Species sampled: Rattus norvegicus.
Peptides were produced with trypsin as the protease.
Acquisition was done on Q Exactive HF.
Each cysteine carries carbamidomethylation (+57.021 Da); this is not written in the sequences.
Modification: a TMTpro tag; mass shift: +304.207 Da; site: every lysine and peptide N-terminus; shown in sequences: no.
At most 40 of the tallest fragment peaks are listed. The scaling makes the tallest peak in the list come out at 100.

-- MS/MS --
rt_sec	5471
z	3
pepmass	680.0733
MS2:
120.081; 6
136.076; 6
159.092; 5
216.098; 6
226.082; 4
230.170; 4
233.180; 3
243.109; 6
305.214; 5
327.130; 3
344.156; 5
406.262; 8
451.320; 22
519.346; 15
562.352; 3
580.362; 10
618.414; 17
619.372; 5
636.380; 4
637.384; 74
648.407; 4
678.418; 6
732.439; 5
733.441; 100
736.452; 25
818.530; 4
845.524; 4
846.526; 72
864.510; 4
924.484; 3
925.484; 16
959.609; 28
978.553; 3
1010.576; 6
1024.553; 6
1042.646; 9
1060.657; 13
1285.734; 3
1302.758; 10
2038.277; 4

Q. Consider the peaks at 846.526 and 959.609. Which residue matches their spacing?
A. The step is 113.083; leucine or isoleucine (L/I) has residue mass 113.084 and matches it.

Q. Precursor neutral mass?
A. The value is 2037.198 Da, the product of (m/z − 1.00728) and 3.

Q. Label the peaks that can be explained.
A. 451.32 y1 +K | 580.36 y2 +E | 637.38 y3 +G | 736.45 y4 +V | 864.51 y5 +Q | 978.55 y6 +N | 406.26 b1 +T | 519.35 b2 +L | 618.41 b3 +V | 733.44 b4 +D | 846.53 b5 +L | 959.61 b6 +L | 1060.66 b7 +T | 1302.76 b9 +NQ | 562.35 y2-H2O | 619.37 y3-H2O | 1042.65 b7-H2O | 1285.73 b9-NH3 | 818.53 a5 | 216.10 int. TN | 243.11 int. NQ | 344.16 int. TNQ | 305.21 intact tag

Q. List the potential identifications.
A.
  TLVDLLTNQVGEK | very strong

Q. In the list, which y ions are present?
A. y1, y2, y3, y4, y5 and y6.

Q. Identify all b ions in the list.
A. b1, b2, b3, b4, b5, b6, b7 and b9.